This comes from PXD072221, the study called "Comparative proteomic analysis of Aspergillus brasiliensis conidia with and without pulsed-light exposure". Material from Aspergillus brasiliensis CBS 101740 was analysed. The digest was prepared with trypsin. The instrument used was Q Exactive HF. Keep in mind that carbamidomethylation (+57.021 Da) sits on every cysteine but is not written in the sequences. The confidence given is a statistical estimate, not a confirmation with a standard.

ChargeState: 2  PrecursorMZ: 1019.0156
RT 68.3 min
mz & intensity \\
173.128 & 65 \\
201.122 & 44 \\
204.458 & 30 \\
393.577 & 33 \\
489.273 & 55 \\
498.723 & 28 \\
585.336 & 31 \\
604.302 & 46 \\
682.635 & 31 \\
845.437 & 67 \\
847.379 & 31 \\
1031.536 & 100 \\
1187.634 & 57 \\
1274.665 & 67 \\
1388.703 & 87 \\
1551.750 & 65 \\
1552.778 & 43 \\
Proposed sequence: TVGDLYNSGVSVQLDSLNR
Match confidence: near certain
Next best: -
Modified residues: none
Elemental formula: C86H141N25O32
Calculated mass: 2036.0174 Da
Matched intensity: 74%
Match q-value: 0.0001
Taxon: Aspergillus brasiliensis
Precursor neutral mass: 2036.017 Da
Residues the ladder does not order: T1-V2, G3-L5, G9-V10, S11-V12, Q13-L14, S16-R19
Explained peaks: 173.128 = a2; 201.122 = b2; 489.273 = y4; 604.302 = y5; 845.437 = y7; 1031.536 = y9; 1187.634 = y11; 1274.665 = y12; 1388.703 = y13; 1551.750 = y14